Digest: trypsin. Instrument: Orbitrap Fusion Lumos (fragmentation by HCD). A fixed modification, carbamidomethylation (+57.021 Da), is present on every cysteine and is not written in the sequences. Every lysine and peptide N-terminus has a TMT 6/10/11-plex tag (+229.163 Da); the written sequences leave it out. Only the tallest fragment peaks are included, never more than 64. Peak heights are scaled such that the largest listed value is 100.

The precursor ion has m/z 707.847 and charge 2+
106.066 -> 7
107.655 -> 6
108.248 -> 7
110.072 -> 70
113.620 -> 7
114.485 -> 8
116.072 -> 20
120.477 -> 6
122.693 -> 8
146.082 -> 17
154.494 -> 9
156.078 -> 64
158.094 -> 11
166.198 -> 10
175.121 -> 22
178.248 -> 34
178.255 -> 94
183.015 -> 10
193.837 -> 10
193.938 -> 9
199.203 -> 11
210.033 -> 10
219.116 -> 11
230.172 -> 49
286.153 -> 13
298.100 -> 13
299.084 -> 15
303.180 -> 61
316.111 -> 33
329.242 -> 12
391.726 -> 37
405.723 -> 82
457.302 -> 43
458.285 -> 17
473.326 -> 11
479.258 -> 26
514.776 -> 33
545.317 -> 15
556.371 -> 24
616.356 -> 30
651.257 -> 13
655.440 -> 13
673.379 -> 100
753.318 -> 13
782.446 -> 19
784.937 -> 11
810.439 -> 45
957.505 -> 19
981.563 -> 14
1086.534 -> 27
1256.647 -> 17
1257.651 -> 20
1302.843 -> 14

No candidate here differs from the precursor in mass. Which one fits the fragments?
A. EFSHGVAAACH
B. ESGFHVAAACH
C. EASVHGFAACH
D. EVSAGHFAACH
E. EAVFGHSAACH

D, namely EVSAGHFAACH.

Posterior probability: 85%
Competing matches: VESAGHFAACH (prob. 10%)
What each peak is under the best match: 110.072 = imm. H, 156.078 = y(1), 219.116 = int FA, 230.172 = whole tag, 298.100 = y(2)-H2O, 316.111 = y(2), 405.723 = b(6)++, 458.285 = b(2), 479.258 = b(7)++, 514.776 = b(8)++, 545.317 = b(3), 616.356 = b(4), 673.379 = b(5), 782.446 = a(6), 810.439 = b(6), 957.505 = b(7)